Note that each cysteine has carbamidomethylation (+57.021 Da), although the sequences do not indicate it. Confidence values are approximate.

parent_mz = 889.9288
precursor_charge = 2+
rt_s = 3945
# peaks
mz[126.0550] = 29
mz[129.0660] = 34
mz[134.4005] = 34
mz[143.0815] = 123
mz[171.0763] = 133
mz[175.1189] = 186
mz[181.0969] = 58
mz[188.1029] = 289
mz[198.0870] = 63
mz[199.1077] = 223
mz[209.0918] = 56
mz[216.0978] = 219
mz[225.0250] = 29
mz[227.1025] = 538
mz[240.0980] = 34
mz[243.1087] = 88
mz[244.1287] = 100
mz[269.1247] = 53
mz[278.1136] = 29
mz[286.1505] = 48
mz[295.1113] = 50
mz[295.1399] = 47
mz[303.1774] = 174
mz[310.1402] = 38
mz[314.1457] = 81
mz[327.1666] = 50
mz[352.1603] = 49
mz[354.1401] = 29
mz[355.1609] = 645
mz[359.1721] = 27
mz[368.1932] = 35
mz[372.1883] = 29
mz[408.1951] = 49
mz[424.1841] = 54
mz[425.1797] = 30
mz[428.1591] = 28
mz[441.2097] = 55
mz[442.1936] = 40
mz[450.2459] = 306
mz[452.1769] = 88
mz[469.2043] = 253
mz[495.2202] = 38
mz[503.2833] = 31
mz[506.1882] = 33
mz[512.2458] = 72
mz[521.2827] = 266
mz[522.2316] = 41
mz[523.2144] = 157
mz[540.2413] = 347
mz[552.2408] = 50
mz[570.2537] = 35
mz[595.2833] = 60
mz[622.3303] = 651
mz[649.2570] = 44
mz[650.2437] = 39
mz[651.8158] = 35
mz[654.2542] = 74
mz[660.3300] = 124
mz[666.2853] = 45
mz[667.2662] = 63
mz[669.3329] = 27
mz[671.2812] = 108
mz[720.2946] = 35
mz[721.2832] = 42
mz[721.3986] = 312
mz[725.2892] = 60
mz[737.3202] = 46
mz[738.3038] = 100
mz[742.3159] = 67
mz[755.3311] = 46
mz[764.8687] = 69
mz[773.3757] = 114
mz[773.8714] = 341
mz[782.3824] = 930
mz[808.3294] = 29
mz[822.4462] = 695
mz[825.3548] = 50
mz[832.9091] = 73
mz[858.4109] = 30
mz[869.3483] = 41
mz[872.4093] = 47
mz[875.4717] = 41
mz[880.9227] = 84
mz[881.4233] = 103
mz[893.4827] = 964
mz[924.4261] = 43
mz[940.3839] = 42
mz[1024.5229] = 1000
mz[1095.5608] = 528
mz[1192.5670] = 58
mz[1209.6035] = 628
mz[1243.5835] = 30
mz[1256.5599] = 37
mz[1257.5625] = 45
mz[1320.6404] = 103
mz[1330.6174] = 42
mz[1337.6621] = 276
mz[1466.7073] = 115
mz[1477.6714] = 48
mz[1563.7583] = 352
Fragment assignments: 175.1189 is y1, 303.1774 is y2, 450.2459 is y3, 521.2827 is y4, 622.3303 is y5, 721.3986 is y6, 822.4462 is y7, 893.4827 is y8, 1024.5229 is y9, 1095.5608 is y10, 1209.6035 is y11, 1337.6621 is y12, 669.3329 is y12 2+, 1466.7073 is y13, 1563.7583 is y14, 782.3824 is y14 2+, 832.9091 is y15 2+, 216.0978 is b2, 442.1936 is b4, 570.2537 is b5, 755.3311 is b7, 286.1505 is y2-NH3, 875.4717 is y8-H2O, 1192.5670 is y11-NH3, 1320.6404 is y12-NH3, 660.3300 is y12-H2O 2+, 773.3757 is y14-H2O 2+, 773.8714 is y14-NH3 2+, 198.0870 is b2-H2O, 295.1399 is b3-H2O, 424.1841 is b4-H2O, 552.2408 is b5-H2O, 666.2853 is b6-H2O, 667.2662 is b6-NH3, 737.3202 is b7-H2O, 738.3038 is b7-NH3, 869.3483 is b8-NH3, 940.3839 is b9-NH3, 188.1029 is a2, 880.9227 is precursor-H2O 2+, 181.0969 is int. TP-H2O, 199.1077 is int. TP, 209.0918 is int. PE-H2O, 227.1025 is int. PE, 243.1087 is int. QN, 314.1457 is int. QNA, 355.1609 is int. PEQ, 469.2043 is int. PEQN, 540.2413 is int. PEQNA, 671.2812 is int. PEQNAM, 881.4233 is precursor-H2O 2+ iso1
Putative peptide: NTPEQNAMATVTAFQR - confident, 99%
Chemical formula: C74H119N23O26S
Error: +0.7 ppm
Bonds covered: 15 of 15
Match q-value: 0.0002
Organism: Porites lobata
Observed mass: 1777.843 Da

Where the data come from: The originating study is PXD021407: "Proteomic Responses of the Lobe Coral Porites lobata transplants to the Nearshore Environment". The biological material was derived from Porites lobata. Coral host S9 fraction in 6 M urea, centrifuged to remove zooxanthellae; reduced, alkylated, trypsin-digested; nanoLC C18 (5-35% acetonitrile, 90 min) on Q Exactive, top-20 DDA, triplicate injections, QC every 5th injection. Proteolytic enzyme: trypsin. Fragmentation: HCD; instrument: Q Exactive.